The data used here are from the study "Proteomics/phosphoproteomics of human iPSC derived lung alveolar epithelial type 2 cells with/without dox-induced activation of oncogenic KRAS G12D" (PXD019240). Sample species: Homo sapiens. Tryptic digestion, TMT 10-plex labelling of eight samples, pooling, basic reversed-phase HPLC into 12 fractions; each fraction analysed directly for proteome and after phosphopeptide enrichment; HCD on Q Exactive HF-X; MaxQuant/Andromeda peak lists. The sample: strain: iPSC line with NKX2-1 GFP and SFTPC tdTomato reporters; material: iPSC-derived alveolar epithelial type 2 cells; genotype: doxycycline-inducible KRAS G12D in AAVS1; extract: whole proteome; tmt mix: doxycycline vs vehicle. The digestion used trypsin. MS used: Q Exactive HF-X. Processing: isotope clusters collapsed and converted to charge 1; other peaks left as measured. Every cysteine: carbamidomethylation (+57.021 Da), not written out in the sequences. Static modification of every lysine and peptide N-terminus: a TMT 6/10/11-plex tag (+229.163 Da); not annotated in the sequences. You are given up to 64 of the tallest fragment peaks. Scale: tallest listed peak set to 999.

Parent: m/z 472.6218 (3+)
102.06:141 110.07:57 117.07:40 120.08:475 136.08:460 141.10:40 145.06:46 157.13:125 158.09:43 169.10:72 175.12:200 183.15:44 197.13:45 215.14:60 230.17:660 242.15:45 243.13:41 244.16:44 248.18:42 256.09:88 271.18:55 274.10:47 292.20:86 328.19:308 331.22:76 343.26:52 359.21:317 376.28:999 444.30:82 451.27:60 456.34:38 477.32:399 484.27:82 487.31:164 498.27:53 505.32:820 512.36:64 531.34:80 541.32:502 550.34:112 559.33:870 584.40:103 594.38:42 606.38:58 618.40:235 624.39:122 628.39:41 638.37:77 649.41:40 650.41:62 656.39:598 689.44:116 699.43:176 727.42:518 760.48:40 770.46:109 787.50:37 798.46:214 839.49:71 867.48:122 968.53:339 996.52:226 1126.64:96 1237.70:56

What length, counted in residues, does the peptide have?
Residue count: 9.

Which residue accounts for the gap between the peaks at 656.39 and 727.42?
Taking the difference yields 71.03, in agreement with alanine (A), residue mass 71.04.

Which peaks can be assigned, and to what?
376.28: y1 | 505.32: y2 | 618.40: y3 | 689.44: y4 | 760.48: y5 | 359.21: b1 | 559.33: b3 | 656.39: b4 | 727.42: b5 | 798.46: b6 | 487.31: y2-H2O | 244.16: y2-H2O(2+) | 541.32: b3-H2O | 638.37: b4-H2O | 331.22: a1 | 444.30: a2 | 531.34: a3 | 628.39: a4 | 699.43: a5 | 770.46: a6 | 141.10: internal PA-CO | 169.10: internal PA | 215.14: internal LE-CO | 243.13: internal LE | 102.06: immonium E | 230.17: tag ion

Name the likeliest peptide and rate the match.
1. ELSPAALEK, confident, 99%

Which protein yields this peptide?
Surfeit locus protein 6 (SURF6, O75683), residues 136 to 144.